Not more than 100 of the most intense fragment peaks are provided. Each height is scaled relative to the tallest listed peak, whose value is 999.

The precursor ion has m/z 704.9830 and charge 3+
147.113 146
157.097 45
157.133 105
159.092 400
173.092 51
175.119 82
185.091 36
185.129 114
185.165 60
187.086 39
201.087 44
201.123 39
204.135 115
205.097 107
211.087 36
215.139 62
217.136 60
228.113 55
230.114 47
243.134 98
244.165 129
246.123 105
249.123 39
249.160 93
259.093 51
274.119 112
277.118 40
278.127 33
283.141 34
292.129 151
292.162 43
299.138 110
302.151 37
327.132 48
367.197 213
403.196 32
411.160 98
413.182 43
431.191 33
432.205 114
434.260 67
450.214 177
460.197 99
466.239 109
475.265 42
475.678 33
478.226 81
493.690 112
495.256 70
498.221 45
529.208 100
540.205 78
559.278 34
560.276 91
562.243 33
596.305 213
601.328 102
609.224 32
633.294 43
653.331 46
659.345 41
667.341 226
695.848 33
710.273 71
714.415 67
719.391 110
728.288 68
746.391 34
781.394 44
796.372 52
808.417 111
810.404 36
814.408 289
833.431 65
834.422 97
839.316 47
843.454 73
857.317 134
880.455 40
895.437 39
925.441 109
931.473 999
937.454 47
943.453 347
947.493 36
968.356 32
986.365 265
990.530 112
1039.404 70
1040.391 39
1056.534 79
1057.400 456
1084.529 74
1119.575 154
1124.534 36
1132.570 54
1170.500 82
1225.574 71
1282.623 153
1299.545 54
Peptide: ASHDESTEEAIEFATQYGK [99%]
Modified residues: none | Monoisotopic mass: 2111.9284 Da | Protein: Pyruvate kinase (AXX17_At5g55530, A0A178UH02) | Protein's organism: Arabidopsis thaliana | Measured neutral mass: 2111.927 Da | Residues whose order the peaks leave open: A1-D4, S6-T7
Fragment ions: 147.113 = y1 +K | 204.135 = y2 +G | 367.197 = y3 +Y | 495.256 = y4 +Q | 596.305 = y5 +T | 667.341 = y6 +A | 814.408 = y7 +F | 943.453 = y8 +E | 1056.534 = y9 +I | 411.160 = b4 | 540.205 = b5 +E | 728.288 = b7 +ST | 857.317 = b8 +E | 986.365 = b9 +E | 493.690 = b9++ | 1057.400 = b10 +A | 529.208 = b10++ | 1170.500 = b11 +I | 1299.545 = b12 +E | 478.226 = y4-NH3 | 925.441 = y8-H2O | 278.127 = b3-H2O | 609.224 = b6-H2O | 710.273 = b7-H2O | 839.316 = b8-H2O | 968.356 = b9-H2O | 1039.404 = b10-H2O
Likely co-fragmented peptide: FGSWPDGLDSTVK, 2+, precursor 704.84. Ions: 205.097 = b2 | 292.129 = b3 | 434.260 = y4 | 719.391 = y7 | 834.422 = y8 | 931.473 = y9

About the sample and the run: Derived from Arabidopsis thaliana. The study asks which proteins are near the Arabidopsis FRIENDLY (FMT) protein during translation, using TurboID proximity labelling. Seedlings expressing Turbo-FMT or the Turbo-YFP control were labelled with biotin, with or without prior cycloheximide to block translation. Biotinylated proteins were purified and identified by LC-MS/MS. The sample: material: seedlings; time: 8 days growth, 6 h biotin labelling; medium: liquid medium; extract: streptavidin-purified biotinylated proteins, on-bead trypsin digest. The digestion used trypsin. Spectra were acquired on Q Exactive Plus.